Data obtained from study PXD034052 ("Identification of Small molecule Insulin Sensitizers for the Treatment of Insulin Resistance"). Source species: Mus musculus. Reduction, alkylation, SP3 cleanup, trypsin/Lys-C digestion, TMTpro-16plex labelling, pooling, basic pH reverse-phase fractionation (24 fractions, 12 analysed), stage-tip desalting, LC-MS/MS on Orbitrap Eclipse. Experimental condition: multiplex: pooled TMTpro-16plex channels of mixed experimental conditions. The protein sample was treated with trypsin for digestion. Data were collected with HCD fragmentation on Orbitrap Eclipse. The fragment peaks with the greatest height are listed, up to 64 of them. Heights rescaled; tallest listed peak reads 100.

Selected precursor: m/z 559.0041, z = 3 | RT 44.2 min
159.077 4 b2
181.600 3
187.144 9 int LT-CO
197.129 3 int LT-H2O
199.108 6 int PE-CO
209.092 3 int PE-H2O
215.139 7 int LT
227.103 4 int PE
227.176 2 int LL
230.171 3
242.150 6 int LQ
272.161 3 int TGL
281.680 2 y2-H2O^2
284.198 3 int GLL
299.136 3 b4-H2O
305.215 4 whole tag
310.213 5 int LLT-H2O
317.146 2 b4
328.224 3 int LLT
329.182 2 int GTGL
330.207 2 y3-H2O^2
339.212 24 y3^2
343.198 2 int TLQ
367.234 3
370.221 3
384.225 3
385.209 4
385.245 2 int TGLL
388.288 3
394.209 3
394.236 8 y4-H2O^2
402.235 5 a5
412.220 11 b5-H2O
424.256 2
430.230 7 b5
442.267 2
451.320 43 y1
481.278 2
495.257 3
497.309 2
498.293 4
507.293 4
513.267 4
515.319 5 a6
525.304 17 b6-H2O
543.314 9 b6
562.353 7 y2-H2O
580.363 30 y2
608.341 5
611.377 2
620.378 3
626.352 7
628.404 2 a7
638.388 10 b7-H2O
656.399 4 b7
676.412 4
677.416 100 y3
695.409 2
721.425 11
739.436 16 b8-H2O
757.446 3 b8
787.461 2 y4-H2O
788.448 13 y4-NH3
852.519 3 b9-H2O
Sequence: TGTGLLLTLQPEK(+304.21), very strong
Modifications: a TMTpro tag on K13; Molecular formula: C69[13C]7H132N16[15N]2O23; Intensity explained: 83%; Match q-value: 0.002; From protein: Lysosomal acid glucosylceramidase (Gba1, P17439); Taxon: Mus musculus